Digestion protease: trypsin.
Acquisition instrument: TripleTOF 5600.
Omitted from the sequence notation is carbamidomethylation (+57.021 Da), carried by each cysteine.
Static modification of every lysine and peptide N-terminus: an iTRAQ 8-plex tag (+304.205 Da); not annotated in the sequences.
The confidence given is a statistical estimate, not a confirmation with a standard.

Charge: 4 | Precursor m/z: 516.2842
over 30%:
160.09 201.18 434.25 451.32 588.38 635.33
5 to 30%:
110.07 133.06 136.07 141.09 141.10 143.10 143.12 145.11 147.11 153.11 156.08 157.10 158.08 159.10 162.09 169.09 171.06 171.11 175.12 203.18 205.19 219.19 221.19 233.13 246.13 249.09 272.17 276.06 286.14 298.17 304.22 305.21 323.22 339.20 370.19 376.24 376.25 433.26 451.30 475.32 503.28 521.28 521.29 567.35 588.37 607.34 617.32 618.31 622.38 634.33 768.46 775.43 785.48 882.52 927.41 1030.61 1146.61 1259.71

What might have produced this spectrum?
#1 ESNPALGIDCLHK, probability 0.99

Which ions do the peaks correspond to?
- y1 +K, 451.32
- y2 +H, 588.38
- y7, 1146.61
- y8 +L, 1259.71
- b1 +E, 434.25
- b2 +S, 521.29
- b3 +N, 635.33
- b2-H2O, 503.28
- b3-H2O, 617.32
- b3-NH3, 618.31
- a3, 607.34
- internal GID, 286.14
- immonium H, 110.07
- whole tag, 305.21

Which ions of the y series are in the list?
y1, y2, y7 and y8.

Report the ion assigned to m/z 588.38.
Assignment for m/z 588.38: y2, i.e. the last 2 residues (HK), charge 1+.